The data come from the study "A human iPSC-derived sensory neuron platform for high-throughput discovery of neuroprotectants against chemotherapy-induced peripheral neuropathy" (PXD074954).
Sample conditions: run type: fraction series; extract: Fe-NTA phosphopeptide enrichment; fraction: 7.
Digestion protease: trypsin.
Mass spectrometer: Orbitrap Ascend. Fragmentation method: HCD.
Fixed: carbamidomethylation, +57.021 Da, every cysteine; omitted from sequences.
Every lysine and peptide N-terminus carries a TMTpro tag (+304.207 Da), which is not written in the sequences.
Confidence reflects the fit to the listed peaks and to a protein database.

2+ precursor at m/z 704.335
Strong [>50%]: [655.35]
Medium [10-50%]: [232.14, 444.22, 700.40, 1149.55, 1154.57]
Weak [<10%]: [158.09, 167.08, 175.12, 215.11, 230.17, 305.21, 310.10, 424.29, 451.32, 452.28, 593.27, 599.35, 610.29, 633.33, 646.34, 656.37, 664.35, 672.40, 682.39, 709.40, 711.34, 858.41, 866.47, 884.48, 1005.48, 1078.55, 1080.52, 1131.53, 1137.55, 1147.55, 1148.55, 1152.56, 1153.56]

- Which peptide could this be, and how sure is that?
  FFTPS(+79.97)PDGR, 99%

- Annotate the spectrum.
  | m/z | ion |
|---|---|
| 175.12 | y1 |
| 232.14 | y2 |
| 444.22 | y4 |
| 452.28 | b1 |
| 599.35 | b2 |
| 700.40 | b3 |
| 158.09 | y1-NH3 |
| 215.11 | y2-NH3 |
| 610.29 | y6-H3PO4 |
| 711.34 | y7-H3PO4 |
| 858.41 | y8-H3PO4 |
| 682.39 | b3-H2O |
| 866.47 | b5-H3PO4 |
| 1078.55 | b7-H3PO4 |
| 424.29 | a1 |
| 672.40 | a3 |
| 655.35 | prec-H3PO4²⁺ |
| 305.21 | cleaved tag |

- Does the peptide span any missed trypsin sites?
  No missed sites.